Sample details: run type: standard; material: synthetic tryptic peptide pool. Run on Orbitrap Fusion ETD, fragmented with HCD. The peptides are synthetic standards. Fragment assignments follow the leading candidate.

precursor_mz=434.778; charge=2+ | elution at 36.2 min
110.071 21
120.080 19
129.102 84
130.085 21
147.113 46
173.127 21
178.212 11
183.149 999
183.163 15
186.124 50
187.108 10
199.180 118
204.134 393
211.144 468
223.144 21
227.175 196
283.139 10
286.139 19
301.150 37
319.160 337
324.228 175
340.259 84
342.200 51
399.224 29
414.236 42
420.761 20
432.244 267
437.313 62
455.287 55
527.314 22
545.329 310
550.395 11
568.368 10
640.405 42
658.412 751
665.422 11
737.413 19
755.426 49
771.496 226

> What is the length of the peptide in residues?
It contains 8 residues.

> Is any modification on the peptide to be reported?
Negative.

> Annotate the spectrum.
129.102	y1-H2O+
130.085	y1-NH3+
147.113	y1+
183.149	a2+
186.124	y2-H2O+
187.108	y2-NH3+
199.180	internal II-CO
204.134	y2+
211.144	b2+
227.175	internal II
286.139	internal IDG
301.150	y3-H2O+
319.160	y3+
324.228	b3+
340.259	internal IIL
342.200	internal LID
399.224	internal LIDG
414.236	y4-H2O+
432.244	y4+
437.313	b4+
455.287	internal ILID
527.314	y5-H2O+
545.329	y5+
550.395	b5+
640.405	y6-H2O+
658.412	y6+
665.422	b6+
771.496	y7+

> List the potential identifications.
PIILIDGK (confidence 98%)

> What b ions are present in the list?
b2, b3, b4, b5 and b6.

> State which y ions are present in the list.
y1, y2, y3, y4, y5, y6 and y7.

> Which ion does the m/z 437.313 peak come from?
m/z 437.313 is b4+: the first 4 residues (PIIL), charge 1+.